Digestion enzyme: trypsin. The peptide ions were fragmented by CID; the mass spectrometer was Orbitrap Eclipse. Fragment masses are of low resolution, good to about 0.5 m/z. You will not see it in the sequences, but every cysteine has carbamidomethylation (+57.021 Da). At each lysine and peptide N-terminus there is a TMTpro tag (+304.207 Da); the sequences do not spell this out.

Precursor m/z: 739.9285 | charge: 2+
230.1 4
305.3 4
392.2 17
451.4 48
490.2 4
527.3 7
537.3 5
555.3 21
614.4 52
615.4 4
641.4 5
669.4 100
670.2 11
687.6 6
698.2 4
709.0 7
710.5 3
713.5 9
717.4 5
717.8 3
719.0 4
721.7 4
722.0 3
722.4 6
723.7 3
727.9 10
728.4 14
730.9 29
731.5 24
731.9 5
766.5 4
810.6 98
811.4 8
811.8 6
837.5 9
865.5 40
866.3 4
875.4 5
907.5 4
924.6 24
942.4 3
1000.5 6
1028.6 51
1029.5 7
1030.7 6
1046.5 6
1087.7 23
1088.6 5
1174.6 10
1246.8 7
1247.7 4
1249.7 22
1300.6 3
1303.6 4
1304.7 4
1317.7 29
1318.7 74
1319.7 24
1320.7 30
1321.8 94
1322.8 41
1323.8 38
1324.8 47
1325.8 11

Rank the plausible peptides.
1. SYNPVYK - 99%

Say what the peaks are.
392.2 -> b1; 451.4 -> y1; 527.3 -> a2; 537.3 -> b2-H2O; 555.3 -> b2; 614.4 -> y2; 615.4 -> y2 isotope; 641.4 -> a3; 669.4 -> b3; 670.2 -> b3 isotope; 713.5 -> y3; 730.9 -> prec-H2O^2+; 766.5 -> b4; 810.6 -> y4; 811.4 -> y4 isotope; 837.5 -> a5; 865.5 -> b5; 866.3 -> b5 isotope; 907.5 -> y5-NH3; 924.6 -> y5; 1028.6 -> b6; 1029.5 -> b6 isotope; 1087.7 -> y6; 1088.6 -> y6 isotope

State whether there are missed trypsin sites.
No.

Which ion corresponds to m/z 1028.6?
The signal at m/z 1028.6 corresponds to b6, namely the first 6 residues (SYNPVY), charge 1+.